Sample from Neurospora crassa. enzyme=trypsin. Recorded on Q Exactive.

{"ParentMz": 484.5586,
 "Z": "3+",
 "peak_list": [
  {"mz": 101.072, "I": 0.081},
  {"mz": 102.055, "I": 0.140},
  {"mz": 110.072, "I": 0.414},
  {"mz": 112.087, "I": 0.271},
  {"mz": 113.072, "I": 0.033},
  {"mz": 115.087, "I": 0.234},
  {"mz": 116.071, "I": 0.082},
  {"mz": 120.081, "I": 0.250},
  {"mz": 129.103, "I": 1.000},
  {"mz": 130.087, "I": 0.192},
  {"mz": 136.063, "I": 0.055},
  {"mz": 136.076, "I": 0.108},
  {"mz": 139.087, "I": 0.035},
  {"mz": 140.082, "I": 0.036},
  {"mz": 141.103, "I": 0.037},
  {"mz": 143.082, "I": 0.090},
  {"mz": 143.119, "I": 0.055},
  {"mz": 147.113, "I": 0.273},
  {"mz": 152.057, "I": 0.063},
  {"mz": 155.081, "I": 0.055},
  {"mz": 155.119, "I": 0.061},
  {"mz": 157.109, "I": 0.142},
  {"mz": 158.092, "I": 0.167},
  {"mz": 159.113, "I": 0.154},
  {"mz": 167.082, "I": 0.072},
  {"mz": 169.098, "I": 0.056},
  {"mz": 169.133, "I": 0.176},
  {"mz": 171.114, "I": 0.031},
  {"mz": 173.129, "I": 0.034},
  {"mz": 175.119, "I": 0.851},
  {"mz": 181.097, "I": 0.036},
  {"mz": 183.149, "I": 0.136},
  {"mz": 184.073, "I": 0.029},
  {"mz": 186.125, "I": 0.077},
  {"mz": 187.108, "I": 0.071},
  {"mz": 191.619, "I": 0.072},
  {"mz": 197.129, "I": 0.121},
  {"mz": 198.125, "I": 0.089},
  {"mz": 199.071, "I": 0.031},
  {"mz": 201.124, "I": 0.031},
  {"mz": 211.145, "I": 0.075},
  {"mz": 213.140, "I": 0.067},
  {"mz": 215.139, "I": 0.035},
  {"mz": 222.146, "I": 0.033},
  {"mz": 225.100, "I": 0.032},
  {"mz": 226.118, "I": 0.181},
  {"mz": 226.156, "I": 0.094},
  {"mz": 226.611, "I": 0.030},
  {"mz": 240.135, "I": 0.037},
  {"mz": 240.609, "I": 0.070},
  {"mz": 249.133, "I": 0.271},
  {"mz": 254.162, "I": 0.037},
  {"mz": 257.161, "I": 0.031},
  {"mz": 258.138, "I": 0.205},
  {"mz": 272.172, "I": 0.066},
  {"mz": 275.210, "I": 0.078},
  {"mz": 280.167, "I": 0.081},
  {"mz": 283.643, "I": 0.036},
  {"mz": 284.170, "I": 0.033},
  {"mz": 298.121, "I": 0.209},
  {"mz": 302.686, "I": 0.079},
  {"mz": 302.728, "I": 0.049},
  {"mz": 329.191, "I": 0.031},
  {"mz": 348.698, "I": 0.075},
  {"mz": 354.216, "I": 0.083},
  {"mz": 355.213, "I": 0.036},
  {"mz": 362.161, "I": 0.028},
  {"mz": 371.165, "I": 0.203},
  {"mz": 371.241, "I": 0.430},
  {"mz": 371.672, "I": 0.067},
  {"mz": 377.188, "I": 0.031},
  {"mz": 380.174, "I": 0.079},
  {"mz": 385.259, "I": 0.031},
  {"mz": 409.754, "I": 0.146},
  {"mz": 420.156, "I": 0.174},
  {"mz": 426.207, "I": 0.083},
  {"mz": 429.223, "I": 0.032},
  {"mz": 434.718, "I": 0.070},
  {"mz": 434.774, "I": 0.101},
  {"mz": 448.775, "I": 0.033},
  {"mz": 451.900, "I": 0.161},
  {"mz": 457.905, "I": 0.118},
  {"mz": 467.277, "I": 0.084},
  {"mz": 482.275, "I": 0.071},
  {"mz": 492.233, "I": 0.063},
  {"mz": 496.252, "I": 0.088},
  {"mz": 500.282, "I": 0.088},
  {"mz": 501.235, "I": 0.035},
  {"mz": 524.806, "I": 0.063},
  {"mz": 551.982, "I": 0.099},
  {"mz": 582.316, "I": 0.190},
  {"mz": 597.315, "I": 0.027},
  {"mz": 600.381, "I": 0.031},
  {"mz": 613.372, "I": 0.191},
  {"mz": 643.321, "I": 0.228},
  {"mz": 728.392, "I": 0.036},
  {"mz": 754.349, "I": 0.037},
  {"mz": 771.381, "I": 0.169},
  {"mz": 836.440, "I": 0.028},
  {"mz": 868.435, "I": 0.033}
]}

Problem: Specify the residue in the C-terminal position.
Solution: Arginine, i.e. R.

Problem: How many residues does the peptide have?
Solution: Number of residues: 11.

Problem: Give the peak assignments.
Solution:
175.119  y1 +R
371.241  y3 +PV
186.125  y3++
500.282  y4 +E
613.372  y5 +L
728.392  y6 +D
429.223  y7++ +E
157.109  b2++ +RR
240.609  b3++ +S[+79.9663]
298.121  b4++ +D
420.156  b6++ +ED
158.092  y1-NH3
257.161  y2-NH3
354.216  y3-NH3
482.275  y4-H2O
191.619  b3-H3PO4++
249.133  b4-H3PO4++
371.165  b6-H3PO4++
492.233  b8-H3PO4++
451.900  prec-H3PO4+++
102.055  imm. E
112.087  imm. R-NH3

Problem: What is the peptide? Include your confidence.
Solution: RRS[+79.9663]DEDLEPVR
Estimated confidence: 99%

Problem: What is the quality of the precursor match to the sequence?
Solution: The m/z calculates to 484.5595, so the error is -1.8 ppm.

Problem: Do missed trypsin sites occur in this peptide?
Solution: The missed-cleavage count is 2, with no cut after R1 and R2.